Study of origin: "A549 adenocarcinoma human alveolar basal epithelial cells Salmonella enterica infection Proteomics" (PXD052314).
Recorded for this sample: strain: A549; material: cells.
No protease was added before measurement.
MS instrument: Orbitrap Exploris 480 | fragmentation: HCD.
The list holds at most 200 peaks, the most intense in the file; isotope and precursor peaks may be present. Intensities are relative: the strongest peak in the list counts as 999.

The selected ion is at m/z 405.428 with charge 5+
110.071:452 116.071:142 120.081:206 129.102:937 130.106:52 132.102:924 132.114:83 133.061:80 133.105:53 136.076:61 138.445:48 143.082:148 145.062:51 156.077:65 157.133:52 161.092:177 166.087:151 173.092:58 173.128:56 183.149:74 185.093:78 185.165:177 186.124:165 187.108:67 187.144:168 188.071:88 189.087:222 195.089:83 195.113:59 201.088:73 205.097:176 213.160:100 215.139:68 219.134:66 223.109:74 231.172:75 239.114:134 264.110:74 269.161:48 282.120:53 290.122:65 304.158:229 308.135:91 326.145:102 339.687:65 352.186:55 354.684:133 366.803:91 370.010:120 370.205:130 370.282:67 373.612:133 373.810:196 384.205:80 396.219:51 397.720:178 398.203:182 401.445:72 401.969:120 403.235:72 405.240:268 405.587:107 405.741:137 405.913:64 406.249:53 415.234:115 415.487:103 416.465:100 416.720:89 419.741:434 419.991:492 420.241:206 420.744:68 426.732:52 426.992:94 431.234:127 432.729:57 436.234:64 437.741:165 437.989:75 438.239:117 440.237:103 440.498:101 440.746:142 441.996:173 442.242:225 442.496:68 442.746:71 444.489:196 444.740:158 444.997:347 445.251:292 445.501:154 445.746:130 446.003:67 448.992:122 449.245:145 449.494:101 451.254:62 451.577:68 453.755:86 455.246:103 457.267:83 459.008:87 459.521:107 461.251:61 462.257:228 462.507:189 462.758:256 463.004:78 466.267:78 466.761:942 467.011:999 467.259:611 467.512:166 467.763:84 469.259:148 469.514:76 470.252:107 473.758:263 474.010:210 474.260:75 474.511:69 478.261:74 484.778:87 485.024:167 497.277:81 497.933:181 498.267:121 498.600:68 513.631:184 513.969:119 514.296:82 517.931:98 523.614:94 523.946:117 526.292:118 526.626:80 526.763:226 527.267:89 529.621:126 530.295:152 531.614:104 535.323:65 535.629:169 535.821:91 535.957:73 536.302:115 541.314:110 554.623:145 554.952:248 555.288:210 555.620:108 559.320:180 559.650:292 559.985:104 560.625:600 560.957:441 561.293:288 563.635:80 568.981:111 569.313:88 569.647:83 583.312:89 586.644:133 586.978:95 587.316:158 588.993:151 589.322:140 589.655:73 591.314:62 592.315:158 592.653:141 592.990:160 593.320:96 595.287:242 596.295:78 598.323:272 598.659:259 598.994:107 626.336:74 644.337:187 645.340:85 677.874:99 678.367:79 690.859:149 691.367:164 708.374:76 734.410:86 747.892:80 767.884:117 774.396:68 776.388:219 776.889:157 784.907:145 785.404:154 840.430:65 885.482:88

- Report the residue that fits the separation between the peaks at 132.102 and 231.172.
  The two peaks differ by 99.070; this matches valine (V), residue mass 99.068.

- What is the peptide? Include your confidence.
  STHGKFHGTVKAENGKLVI
P(correct): 0.99
Other candidates: none

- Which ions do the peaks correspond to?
  110.071  Imm-H
120.081  Imm-F
132.102  y_1
133.105  y_1 isotope
161.092  a_2
189.087  b_2
213.160  y_2-H2O
231.172  y_2
308.135  b_3-H2O
326.145  b_3
398.203  b_7^2+
470.252  int HGKF
517.931  b_15^3+
526.763  b_10^2+
527.267  b_10^2+ isotope
560.625  b_16^3+
560.957  b_16^3+ isotope
561.293  b_16^3+ 2nd isotope
598.323  b_17^3+
598.659  b_17^3+ isotope
598.994  b_17^3+ 2nd isotope
626.336  b_12^2+
690.859  b_13^2+
767.884  b_15-NH3^2+
776.388  b_15^2+
776.889  b_15^2+ isotope
840.430  b_16^2+

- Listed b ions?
  b2, b3, b7, b10, b12, b13, b15, b16 and b17.

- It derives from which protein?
  Glyceraldehyde-3-phosphate dehydrogenase (GAPDH, P04406, Homo sapiens), residues 51 to 69.

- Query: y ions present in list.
  y1 and y2.

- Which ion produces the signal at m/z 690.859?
  m/z 690.859: b_13^2+, the first 13 residues (STHGKFHGTVKAE), charge 2+.